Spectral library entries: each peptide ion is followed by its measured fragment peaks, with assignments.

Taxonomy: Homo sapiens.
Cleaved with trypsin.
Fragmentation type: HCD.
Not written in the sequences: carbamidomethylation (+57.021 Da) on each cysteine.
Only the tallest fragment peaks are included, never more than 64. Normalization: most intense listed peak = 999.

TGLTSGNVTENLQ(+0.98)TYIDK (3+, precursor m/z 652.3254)
131.082, 64 [a2+]
136.076, 97 [imm(Y)]
147.113, 82 [y1+]
159.077, 248 [b2+]
201.124, 169 [int VT]
203.103, 73
213.088, 63
215.140, 73 [int LT]
230.078, 711
256.132, 93
262.140, 408 [y2+]
265.120, 67 [int TY]
272.162, 207 [b3+]
284.012, 89
306.992, 103
315.167, 103 [int NVT]
327.169, 74
343.166, 95
355.072, 260
355.197, 77 [b4-H2O+]
360.153, 165 [int TSGN]
369.178, 93
373.211, 64 [b4+]
375.223, 90 [y3+]
394.162, 60 [int Q(+0.98)TY]
402.585, 92
407.215, 66
414.200, 92
459.221, 91
496.982, 60
538.289, 281 [y4+]
542.259, 62
587.277, 64
594.297, 62
594.803, 78
613.300, 107 [y10++]
614.285, 81 [b7-NH3+]
615.281, 65
631.307, 198 [b7+]
639.334, 425 [y5+]
643.304, 96
712.371, 96 [b8-H2O+]
713.353, 198 [b8-NH3+]
730.384, 326 [b8+]
750.368, 101 [y6-H2O+]
764.398, 205
768.382, 776 [y6+]
834.378, 58
881.461, 362 [y7+]
891.460, 87
892.453, 999
903.507, 74
960.465, 79 [b10+]
963.488, 915
978.466, 62 [y8-NH3+]
995.511, 461 [y8+]
1074.514, 74 [b11+]
1076.582, 92
1107.525, 89 [y9-NH3+]
1124.558, 145 [y9+]
1125.550, 175
1208.581, 172 [y10-NH3+]
1225.589, 197 [y10+]
1432.923, 77
Confidence: secure, 99%

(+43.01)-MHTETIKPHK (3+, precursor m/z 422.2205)
104.053, 382 [imm(M)]
110.072, 753 [imm(H)]
127.050, 83
129.102, 999 [y1-H2O+]
130.086, 291 [y1-NH3+]
136.051, 73
136.076, 264
147.058, 155 [a1+]
147.113, 241 [y1+]
155.045, 70
166.062, 93
172.072, 72
203.103, 80 [int TE-CO]
223.108, 298
231.098, 91 [int TE]
235.119, 294 [int PH]
239.113, 131 [int HT]
241.113, 89
253.130, 114
266.161, 123 [y2-H2O+]
269.107, 214
284.172, 130 [y2+]
312.113, 148 [b2+]
358.203, 178
363.214, 303 [y3-H2O+]
364.207, 132 [y9+++]
381.224, 398 [y3+]
396.208, 71
401.882, 165
402.550, 87
407.884, 111
408.218, 114
410.541, 77
411.211, 63
413.160, 80 [b3+]
416.218, 71 [p-H2O+++]
416.549, 109 [p-NH3+++]
463.745, 69
465.252, 73
468.268, 69 [y8-H2O++]
468.769, 80 [y8-H2O++ iso1]
472.752, 134
477.273, 95 [y8++]
478.591, 89
481.756, 87
487.253, 72
491.308, 83 [y4-H2O+]
509.318, 98 [y4+]
527.794, 115
533.782, 113
536.801, 158 [y9-H2O++]
537.301, 188 [y9-H2O++ iso1]
542.200, 97 [b4+]
545.804, 188 [y9++]
546.784, 76
547.275, 92
551.296, 83
592.789, 64
625.242, 149 [b5-H2O+]
626.231, 77
643.248, 90 [b5+]
723.448, 100 [y6+]
783.386, 70
807.436, 65
Confidence: secure, 99%